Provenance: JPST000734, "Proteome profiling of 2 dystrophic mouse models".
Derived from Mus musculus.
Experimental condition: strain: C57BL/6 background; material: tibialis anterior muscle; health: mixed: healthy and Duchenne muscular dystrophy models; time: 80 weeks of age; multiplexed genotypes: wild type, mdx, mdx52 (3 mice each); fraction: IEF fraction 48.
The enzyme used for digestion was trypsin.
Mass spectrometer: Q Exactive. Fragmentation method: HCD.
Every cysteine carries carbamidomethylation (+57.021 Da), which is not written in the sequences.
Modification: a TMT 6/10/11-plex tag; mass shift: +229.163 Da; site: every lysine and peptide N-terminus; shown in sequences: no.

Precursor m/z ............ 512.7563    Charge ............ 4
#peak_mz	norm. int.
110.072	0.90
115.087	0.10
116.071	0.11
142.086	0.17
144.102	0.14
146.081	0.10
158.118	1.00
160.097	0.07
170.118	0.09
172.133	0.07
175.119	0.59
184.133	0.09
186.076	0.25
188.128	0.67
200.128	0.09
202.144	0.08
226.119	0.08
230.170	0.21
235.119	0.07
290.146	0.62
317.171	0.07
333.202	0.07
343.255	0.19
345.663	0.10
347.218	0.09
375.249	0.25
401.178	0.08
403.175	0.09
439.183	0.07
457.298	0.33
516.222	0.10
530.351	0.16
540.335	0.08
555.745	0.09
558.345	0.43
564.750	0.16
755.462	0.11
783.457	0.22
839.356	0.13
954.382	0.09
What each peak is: imm H (110.07), y2 (290.15), y1 (175.12), b3 (558.35), b2 (457.30), b5 (783.46), whole tag (230.17), b1 (343.26), y9++ (564.75), a3 (530.35), a5 (755.46), y8++ (516.22), y5++ (345.66), y6++ (403.18), y9-H2O++ (555.75), int(EDR) (401.18), int(PQ) (226.12), b3-H2O (540.34), int(PPED) (439.18), int(HP) (235.12)
Ranking: {"LNTPQHPPEDREDDR": 0.99}
Formula: C82[13C]4H135N26[15N]O31
Share of listed intensity explained: 56%
Cleavages seen: 10 of 14
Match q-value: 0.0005
Protein: Junctophilin-1 (Jph1, Q9ET80)
Position in protein: 556-570
Organism: Mus musculus
Neutral mass: 2046.996 Da
Residues the ladder does not order: P4-Q5, P8-E9, R11-D13